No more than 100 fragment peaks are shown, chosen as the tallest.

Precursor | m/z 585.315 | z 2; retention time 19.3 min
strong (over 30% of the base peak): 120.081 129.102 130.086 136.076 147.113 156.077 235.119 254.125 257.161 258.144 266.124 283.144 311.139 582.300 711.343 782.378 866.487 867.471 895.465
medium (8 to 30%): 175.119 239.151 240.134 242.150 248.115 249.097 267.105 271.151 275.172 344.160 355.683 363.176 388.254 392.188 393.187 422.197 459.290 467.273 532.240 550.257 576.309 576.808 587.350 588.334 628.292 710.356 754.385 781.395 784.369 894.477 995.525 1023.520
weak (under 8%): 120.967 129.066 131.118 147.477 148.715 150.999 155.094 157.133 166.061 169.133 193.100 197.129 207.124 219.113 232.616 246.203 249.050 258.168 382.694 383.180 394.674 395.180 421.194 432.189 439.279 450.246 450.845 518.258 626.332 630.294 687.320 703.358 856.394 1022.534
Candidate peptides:
  NRPVN[Deamidated]EALQK	99%
Formula: C49H84N16O17
Monoisotopic mass: 1168.6200 Da
Intensity explained: 55%
Protein's organism: Echinicola pacifica
Neutral mass: 1168.615 Da
Identified fragments: 129.102 (y1-H2O); 130.086 (y1-NH3); 147.113 (y1); 169.133 (internal PV-CO); 197.129 (internal PV); 242.150 (internal LQ); 254.125 (b2-NH3); 257.161 (y2-H2O); 258.144 (y2-NH3); 271.151 (b2); 275.172 (y2); 283.144 (b5-NH3^2); 383.180 (b7-NH3^2); 388.254 (y3); 439.279 (a4); 450.246 (y8^2); 459.290 (y4); 467.273 (b4); 576.309 (prec-H2O^2); 576.808 (prec-NH3^2); 582.300 (b5); 588.334 (y5); 703.358 (y6); 711.343 (b6); 754.385 (a7); 782.378 (b7); 867.471 (a8); 895.465 (b8); 995.525 (a9); 1023.520 (b9)

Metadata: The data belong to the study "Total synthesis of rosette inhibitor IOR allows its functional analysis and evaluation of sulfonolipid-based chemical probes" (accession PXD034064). The study examines the function and protein binding partners of the bacterial sulfonolipid IOR-1A, an inhibitor of rosette formation in the choanoflagellate Salpingoeca rosetta. Synthetic photoaffinity IOR probes were applied to live cells or lysates of S. rosetta and of the bacteria Algoriphagus machipongonensis and Echinicola pacifica. After UV crosslinking, probe-bound proteins were enriched and identified by chemical proteomics. The proteins had been digested by trypsin.